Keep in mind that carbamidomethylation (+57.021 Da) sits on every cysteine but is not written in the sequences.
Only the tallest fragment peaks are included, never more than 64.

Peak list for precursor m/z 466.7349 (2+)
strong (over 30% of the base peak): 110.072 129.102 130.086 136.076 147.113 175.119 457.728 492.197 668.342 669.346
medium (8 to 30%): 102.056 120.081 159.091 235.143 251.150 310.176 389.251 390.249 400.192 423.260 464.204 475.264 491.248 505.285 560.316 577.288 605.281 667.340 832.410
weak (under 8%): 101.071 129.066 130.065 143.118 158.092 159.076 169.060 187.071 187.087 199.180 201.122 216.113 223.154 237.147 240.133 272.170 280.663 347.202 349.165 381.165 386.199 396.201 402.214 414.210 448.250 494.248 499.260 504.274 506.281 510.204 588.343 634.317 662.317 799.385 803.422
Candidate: EGWHLYK
Posterior probability: 99%
Calculated monoisotopic mass: 931.4552 Da
Backbone bonds with an ion: 6 of 6
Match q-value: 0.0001
Protein's organism: Mus musculus
Measured neutral mass: 931.455 Da
Matched peaks: 147.113 [y1], 310.176 [y2], 423.260 [y3], 560.316 [y4], 280.663 [y4++], 803.422 [y6], 402.214 [y6++], 187.071 [b2], 510.204 [b4], 129.102 [y1-H2O], 130.086 [y1-NH3], 169.060 [b2-H2O], 492.197 [b4-H2O], 605.281 [b5-H2O], 102.056 [a1], 159.076 [a2], 457.728 [prec-H2O++], 223.154 [int HL-CO], 251.150 [int HL], 381.165 [int GWH], 414.210 [int HLY], 494.248 [int GWHL], 110.072 [imm. H], 136.076 [imm. Y], 159.091 [imm. W]

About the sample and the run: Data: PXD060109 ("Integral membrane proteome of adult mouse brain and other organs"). Species sampled: Mus musculus. Sample details: genotype: wild type; material: bladder; extract: integral membrane fraction (carbonate-extracted); time: adult. Enzyme used for proteolysis: trypsin.